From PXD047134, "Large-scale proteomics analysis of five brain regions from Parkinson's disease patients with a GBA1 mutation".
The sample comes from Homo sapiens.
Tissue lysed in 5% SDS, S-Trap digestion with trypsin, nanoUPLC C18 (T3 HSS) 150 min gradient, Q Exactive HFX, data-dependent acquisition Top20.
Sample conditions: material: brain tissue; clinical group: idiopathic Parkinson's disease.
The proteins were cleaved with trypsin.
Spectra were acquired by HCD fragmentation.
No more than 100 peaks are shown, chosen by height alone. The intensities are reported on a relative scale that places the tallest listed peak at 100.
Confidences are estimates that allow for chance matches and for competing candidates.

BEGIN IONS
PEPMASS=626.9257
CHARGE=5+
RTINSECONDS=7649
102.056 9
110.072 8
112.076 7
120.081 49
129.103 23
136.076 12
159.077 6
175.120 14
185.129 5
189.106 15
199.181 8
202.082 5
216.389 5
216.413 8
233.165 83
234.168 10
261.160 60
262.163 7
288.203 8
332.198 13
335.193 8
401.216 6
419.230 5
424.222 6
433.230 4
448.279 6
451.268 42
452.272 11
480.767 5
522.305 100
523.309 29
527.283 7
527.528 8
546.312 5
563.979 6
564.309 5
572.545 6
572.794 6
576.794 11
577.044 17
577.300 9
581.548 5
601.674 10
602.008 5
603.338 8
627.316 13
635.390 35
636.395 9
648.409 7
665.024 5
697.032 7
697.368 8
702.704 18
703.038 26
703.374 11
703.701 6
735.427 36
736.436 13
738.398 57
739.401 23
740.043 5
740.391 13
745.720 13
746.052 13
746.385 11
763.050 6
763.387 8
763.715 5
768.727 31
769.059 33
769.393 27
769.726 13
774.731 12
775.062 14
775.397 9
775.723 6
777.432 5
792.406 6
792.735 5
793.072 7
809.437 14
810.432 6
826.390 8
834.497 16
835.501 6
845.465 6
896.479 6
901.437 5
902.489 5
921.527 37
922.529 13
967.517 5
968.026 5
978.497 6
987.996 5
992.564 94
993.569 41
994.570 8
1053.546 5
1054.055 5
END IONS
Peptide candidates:
1. NSKPVHTTILNPHIHLMGDESACIAYIR 0.99
Calculated monoisotopic mass: 3129.5852 Da
Precursor error: +2.2 ppm
Intensity explained: 40%
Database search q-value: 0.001
Protein: Calcium/calmodulin-dependent protein kinase type II subunit alpha (CAMK2A, Q9UQM7)
Species: Homo sapiens
Measured neutral mass: 3129.592 Da
Peak identities:
m/z 522.305: y(4)
m/z 738.398: y(6)
m/z 451.268: y(3)
m/z 635.390: y(5)
m/z 523.309: y(4)+i
m/z 703.038: b(19)(3+)+i
m/z 739.401: y(6)+i
m/z 702.704: b(19)(3+)
m/z 775.062: b(21)(3+)+i
m/z 175.120: y(1)
m/z 809.437: y(7)
m/z 746.052: b(20)(3+)+i
m/z 745.720: b(20)(3+)
m/z 774.731: b(21)(3+)
m/z 136.076: imm(Y)
m/z 703.374: b(19)(3+)+2i
m/z 746.385: b(20)(3+)+2i
m/z 452.272: y(3)+i
m/z 601.674: b(16)(3+)
m/z 636.395: y(5)+i
m/z 102.056: imm(E)
m/z 775.397: b(21)(3+)+2i
m/z 110.072: imm(H)
m/z 603.338: b(11)(2+)
m/z 288.203: y(2)
m/z 792.406: y(7)-NH3
m/z 845.465: b(15)(2+)
m/z 896.479: y(8)
m/z 424.222: b(8)-H2O(2+)
m/z 563.979: b(15)(3+)
m/z 602.008: b(16)(3+)+i
m/z 564.309: b(15)(3+)+i
m/z 480.767: b(9)-H2O(2+)
m/z 546.312: b(10)(2+)
m/z 967.517: b(17)(2+)
m/z 1054.055: b(19)(2+)+i
m/z 202.082: b(2)
m/z 968.026: b(17)(2+)+i
m/z 1053.546: b(19)(2+)
m/z 433.230: b(8)(2+)